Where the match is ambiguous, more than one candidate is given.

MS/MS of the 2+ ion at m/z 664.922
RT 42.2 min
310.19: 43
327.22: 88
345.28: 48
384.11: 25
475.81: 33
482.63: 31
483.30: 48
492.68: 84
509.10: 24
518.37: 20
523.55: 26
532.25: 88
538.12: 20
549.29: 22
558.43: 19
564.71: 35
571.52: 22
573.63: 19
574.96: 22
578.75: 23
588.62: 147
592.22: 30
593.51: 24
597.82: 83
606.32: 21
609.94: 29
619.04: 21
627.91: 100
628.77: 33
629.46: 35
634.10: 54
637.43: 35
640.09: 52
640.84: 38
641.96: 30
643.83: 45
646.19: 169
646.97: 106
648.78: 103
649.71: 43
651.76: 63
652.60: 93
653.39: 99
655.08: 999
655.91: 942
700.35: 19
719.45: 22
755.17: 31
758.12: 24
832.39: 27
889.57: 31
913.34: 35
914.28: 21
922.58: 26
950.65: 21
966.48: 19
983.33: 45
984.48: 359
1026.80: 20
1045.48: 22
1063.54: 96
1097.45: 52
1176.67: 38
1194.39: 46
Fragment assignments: y8 984.48 | b9 1063.54 | b3-H2O 327.22 | b9^2+ 532.25 | y8^2+ 492.68 | y10^2+ 597.82 | y9 1097.45 | b3 345.28 | y5 629.46 | y9^2+ 549.29 | b9-H2O 1045.48 | b8 950.65 | b6 700.35 | y8-H2O 966.48
Suggested sequence: K(+6.02)PIPEEHLILK(+6.02)
Estimated probability: 99%
Modified residues: a heavy SILAC label on K1 and a heavy SILAC label on K11; Molecular formula: C50[13C]12H105N15O16; Calculated monoisotopic mass: 1327.8266 Da; Intensity explained: 20%; Bond coverage: 6 of 10; Species: Mus musculus; Measured neutral mass: 1327.829 Da

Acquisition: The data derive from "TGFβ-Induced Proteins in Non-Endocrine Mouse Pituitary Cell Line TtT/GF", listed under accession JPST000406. Sample organism: Mus musculus. Sample details: strain: TtT/GF; material: cultured cells; silac mix: vehicle (light) and SB431542 TGFβ receptor I inhibitor (heavy); fraction: fraction 15. The digest was prepared with trypsin. Measured on LTQ Orbitrap. Fragment tolerance: 0.5 m/z.